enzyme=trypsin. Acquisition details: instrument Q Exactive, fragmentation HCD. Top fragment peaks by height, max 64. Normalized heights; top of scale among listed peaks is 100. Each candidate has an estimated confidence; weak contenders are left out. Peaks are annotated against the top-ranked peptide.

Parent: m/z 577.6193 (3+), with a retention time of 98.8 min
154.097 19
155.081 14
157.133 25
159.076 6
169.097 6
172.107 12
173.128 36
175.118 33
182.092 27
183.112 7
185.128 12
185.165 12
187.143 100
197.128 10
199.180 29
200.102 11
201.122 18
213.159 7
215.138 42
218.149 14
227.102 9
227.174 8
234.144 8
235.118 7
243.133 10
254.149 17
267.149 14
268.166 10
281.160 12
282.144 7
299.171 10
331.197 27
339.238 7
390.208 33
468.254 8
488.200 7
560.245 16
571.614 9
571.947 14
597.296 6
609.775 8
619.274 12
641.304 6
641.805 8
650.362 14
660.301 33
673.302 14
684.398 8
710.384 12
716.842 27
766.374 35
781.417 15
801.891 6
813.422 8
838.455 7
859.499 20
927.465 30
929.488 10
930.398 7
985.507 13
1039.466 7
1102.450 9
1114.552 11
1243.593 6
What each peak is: 175.12 y1, 390.21 y3, 560.25 y9^2, 609.78 y10^2, 660.30 y11^2, 716.84 y12^2, 766.37 y13^2, 801.89 y14^2, 200.10 b2, 299.17 b3, 1102.45 y9-17, 182.09 b2-18, 281.16 b3-18, 282.14 b3-17, 172.11 a2, 571.61 p-18^3, 571.95 p-17^3, 268.17 internal VPA
Top hit: QAVITVPAYFNDSQR with a sodium ion in place of a proton (+21.982 Da); the site is not settled
Chance of being right: 0.90